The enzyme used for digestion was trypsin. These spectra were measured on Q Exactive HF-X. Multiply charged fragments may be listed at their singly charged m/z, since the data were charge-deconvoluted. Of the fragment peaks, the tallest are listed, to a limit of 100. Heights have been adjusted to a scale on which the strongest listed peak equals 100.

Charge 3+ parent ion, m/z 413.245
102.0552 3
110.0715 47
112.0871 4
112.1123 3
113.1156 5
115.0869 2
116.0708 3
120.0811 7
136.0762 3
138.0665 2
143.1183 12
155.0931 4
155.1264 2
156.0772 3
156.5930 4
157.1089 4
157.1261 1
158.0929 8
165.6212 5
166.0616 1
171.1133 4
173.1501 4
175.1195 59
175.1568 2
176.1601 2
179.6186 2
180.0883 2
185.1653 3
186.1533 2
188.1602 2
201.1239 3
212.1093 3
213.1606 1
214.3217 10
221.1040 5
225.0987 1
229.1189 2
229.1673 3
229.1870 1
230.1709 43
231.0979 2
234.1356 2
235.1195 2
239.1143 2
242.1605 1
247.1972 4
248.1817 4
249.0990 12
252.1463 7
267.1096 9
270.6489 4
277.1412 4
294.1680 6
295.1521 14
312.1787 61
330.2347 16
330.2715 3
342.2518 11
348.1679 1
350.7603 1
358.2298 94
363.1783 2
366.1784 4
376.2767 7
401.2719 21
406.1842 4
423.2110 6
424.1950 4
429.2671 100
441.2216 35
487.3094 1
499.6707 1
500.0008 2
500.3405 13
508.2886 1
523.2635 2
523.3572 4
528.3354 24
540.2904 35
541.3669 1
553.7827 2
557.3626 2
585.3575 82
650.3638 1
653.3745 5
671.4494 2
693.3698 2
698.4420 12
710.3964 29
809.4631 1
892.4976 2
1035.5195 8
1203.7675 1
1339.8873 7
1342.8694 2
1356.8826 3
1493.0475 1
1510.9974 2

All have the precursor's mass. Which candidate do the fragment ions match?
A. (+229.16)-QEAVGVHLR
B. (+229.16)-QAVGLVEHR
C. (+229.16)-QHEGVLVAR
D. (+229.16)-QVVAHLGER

Candidate B.

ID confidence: almost certain
Interpreted peaks: {"y_1": 175.1195, "y_2": 312.1787, "y_2^2": 156.5930, "y_3": 441.2216, "y_4": 540.2904, "y_4^2": 270.6489, "y_5": 653.3745, "y_6": 710.3964, "y_7": 809.4631, "b_1": 358.2298, "b_2": 429.2671, "b_3": 528.3354, "b_4": 585.3575, "b_5": 698.4420, "y_1-H2O": 157.1089, "y_1-NH3": 158.0929, "y_2-H2O": 294.1680, "y_2-NH3": 295.1521, "y_3-H2O": 423.2110, "y_3-NH3": 424.1950, "y_3-H2O^2": 212.1093, "y_4-NH3": 523.2635, "y_6-NH3": 693.3698, "a_1": 330.2347, "a_2": 401.2719, "a_3": 500.3405, "a_4": 557.3626, "internal-AV-CO": 143.1183, "internal-AV": 171.1133, "internal-LV-CO": 185.1653, "internal-VE-CO": 201.1239, "internal-LV": 213.1606, "internal-VE": 229.1189, "internal-EH-CO": 239.1143, "internal-EH-H2O": 249.0990, "internal-EH": 267.1096, "internal-VEH-H2O": 348.1679, "internal-VEH": 366.1784, "immonium E": 102.0552, "immonium H": 110.0715, "immonium R-NH3": 112.0871, "intact tag": 230.1709}